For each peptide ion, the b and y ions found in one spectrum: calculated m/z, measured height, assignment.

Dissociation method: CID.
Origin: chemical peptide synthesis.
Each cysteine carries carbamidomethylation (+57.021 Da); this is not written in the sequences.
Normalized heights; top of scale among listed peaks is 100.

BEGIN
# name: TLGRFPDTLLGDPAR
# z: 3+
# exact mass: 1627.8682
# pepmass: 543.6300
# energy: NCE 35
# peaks
215.139[5.0] [b2]
314.674[8.0] [y6^2]
343.209[15.0] [y3]
371.216[3.0] [y7^2]
394.208[1.0] [b7^2]
421.740[2.0] [y8^2]
428.262[2.0] [b4]
444.732[5.0] [b8^2]
458.236[12.0] [y4]
479.254[5.0] [y9^2]
501.274[57.0] [b9^2]
515.257[100.0] [y5]
527.780[2.0] [y10^2]
557.816[37.0] [b10^2]
575.330[1.0] [b5]
586.327[12.0] [b11^2]
628.341[39.0] [y6]
643.841[6.0] [b12^2]
692.367[1.0] [b13^2]
707.875[42.0] [y13^2]
741.425[2.0] [y7]
787.410[5.0] [b7]
888.457[4.0] [b8]
1001.541[9.0] [b9]
END

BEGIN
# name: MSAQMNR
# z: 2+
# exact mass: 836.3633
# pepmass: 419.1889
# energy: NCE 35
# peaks
175.119[32.6] [y1]
219.080[40.2] [b2]
274.634[7.6] [y4^2]
289.162[18.5] [y2]
290.117[16.3] [b3]
310.153[14.1] [y5^2]
353.669[9.8] [y6^2]
548.261[43.5] [y4]
549.216[21.7] [b5]
619.298[100.0] [y5]
663.259[7.6] [b6]
706.330[69.6] [y6]
END

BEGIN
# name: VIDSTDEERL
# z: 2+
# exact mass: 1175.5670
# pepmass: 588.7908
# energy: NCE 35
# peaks
213.160[20.0] [b2]
288.203[6.0] [y2]
328.187[12.0] [b3]
415.219[5.0] [b4]
417.246[8.0] [y3]
482.715[5.0] [y8^2]
516.266[5.0] [b5]
523.243[38.0] [b9^2]
539.257[7.0] [y9^2]
546.288[7.0] [y4]
631.293[3.0] [b6]
661.315[23.0] [y5]
760.336[2.0] [b7]
762.363[13.0] [y6]
849.395[19.0] [y7]
889.379[3.0] [b8]
964.422[100.0] [y8]
1045.480[2.0] [b9]
1077.506[2.0] [y9]
END

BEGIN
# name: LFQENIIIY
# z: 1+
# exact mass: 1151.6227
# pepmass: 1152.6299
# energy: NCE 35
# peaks
389.218[2.0] [b3]
518.261[3.0] [b4]
632.304[8.0] [b5]
745.388[39.0] [b6]
858.472[74.0] [b7]
892.477[5.0] [y7]
971.556[100.0] [b8]
END

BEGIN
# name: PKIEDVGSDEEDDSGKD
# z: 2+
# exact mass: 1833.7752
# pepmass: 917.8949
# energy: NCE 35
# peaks
319.161[7.0] [y3]
339.239[10.0] [b3]
406.193[55.0] [y4]
413.719[3.0] [b8^2]
468.282[7.0] [b4]
471.232[2.0] [b9^2]
505.183[1.0] [y9^2]
521.220[39.0] [y5]
548.699[2.0] [y10^2]
577.210[1.0] [y11^2]
583.309[54.0] [b5]
600.275[4.0] [b11^2]
626.744[2.0] [y12^2]
636.247[32.0] [y6]
657.788[4.0] [b12^2]
682.377[58.0] [b6]
684.258[1.0] [y13^2]
715.302[3.0] [b13^2]
739.398[20.0] [b7]
748.779[6.0] [y14^2]
758.818[9.0] [b14^2]
765.290[25.0] [y7]
787.329[8.0] [b15^2]
826.430[16.0] [b8]
851.376[78.0] [b16^2]
869.369[10.0] [y16^2]
894.332[54.0] [y8]
941.457[71.0] [b9]
1009.359[16.0] [y9]
1070.500[29.0] [b10]
1096.391[19.0] [y10]
1153.413[100.0] [y11]
1199.543[41.0] [b11]
1252.481[99.0] [y12]
1314.570[67.0] [b12]
1367.508[32.0] [y13]
1429.597[94.0] [b13]
1496.551[44.0] [y14]
1516.629[33.0] [b14]
1573.650[42.0] [b15]
1609.635[26.0] [y15]
END